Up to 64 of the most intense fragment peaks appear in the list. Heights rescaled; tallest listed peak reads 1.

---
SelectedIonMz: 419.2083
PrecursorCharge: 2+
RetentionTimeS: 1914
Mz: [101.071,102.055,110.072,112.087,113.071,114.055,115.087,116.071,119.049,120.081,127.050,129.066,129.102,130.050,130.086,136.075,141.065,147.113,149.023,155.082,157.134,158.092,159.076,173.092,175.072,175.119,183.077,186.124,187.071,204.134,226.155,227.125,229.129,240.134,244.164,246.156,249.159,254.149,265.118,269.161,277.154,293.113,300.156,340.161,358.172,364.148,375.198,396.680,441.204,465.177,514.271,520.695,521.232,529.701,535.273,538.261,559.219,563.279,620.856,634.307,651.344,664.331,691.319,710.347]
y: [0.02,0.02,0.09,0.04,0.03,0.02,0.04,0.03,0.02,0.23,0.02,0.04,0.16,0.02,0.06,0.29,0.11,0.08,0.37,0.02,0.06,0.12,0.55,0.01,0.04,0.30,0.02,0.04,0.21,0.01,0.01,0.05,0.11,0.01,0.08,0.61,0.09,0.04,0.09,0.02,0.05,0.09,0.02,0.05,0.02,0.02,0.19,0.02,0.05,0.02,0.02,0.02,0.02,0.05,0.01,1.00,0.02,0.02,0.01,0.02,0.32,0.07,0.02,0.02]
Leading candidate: DAIYEAR (confidence 99%)
Elemental formula: C36H56N10O13 | Precursor mass error: -0.9 ppm | Cleavages seen: 5 of 6 | Source protein: Flagellar Assembly Protein A N-terminal region domain-containing protein (HMPREF9195_01537, A0AA87NLS8) | Protein positions: 340-346 | Measured neutral mass: 836.402 Da | Residues the ladder does not order: D1-A2
Fragment matches:
102.055,Imm-E
112.087,Imm-R-NH3
136.075,Imm-Y
158.092,y1-NH3+
159.076,a2+
175.119,y1+
187.071,b2+
229.129,y2-NH3+
246.156,y2+
249.159,int. IY-CO
265.118,int. YE-CO
277.154,int. IY
293.113,int. YE
300.156,b3+
358.172,y3-NH3+
364.148,int. YEA
375.198,y3+
521.232,y4-NH3+
538.261,y4+
651.344,y5+

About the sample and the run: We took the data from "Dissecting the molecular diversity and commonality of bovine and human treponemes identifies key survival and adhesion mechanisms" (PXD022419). Sample conditions: material: cell pellet. The proteins were cleaved with trypsin. Instrument of acquisition: Q Exactive.